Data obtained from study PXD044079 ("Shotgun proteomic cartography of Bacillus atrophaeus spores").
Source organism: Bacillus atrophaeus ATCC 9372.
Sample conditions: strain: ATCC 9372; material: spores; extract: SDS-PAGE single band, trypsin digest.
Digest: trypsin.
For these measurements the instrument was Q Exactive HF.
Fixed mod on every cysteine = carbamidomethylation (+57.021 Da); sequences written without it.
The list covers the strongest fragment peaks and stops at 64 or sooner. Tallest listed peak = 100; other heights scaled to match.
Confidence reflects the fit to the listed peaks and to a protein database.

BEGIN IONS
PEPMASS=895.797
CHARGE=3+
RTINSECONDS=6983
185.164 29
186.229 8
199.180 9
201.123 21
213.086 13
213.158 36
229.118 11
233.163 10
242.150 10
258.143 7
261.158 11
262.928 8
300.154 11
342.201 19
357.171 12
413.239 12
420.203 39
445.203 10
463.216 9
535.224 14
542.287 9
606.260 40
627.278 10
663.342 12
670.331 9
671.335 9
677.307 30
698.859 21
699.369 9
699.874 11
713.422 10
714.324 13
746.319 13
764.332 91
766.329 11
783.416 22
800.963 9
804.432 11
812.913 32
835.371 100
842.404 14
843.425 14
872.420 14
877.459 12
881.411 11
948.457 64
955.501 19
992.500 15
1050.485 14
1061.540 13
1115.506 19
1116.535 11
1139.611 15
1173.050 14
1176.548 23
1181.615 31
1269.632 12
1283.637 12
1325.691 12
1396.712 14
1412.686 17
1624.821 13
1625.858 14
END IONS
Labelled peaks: 835.371 [y9], 764.332 [y8], 948.457 [y10], 606.260 [y6], 420.203 [y4], 213.158 [b2], 812.913 [b15++], 1181.615 [b24-H2O++], 677.307 [y7], 185.164 [a2], 1176.548 [y12], 783.416 [b7], 698.859 [b13++], 201.123 [int VE-CO], 342.201 [b3], 1139.611 [b10], 535.224 [y5], 1396.712 [b13], 1061.540 [y11], 746.319 [y8-H2O], 1624.821 [b15], 663.342 [b12++], 1325.691 [b12], 413.239 [b4], 357.171 [int GALD], 300.154 [int VEA], 229.118 [int VE], 242.150 [int QL], 670.331 [b6], 542.287 [b5]
Call: IVEAEQLKVEEGALDIIASAADGGMR
How sure: 99%
Elemental formula: C114H193N31O41S
Backbone bonds with an ion: 18 of 25
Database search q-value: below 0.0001
Protein match: DNA-directed DNA polymerase (BATR1942_18705, A0ABM5M3C9)
Protein positions: 190-215
Order not shown by the fragments: I1-V2, K8-E10, E11-G12, G23-R26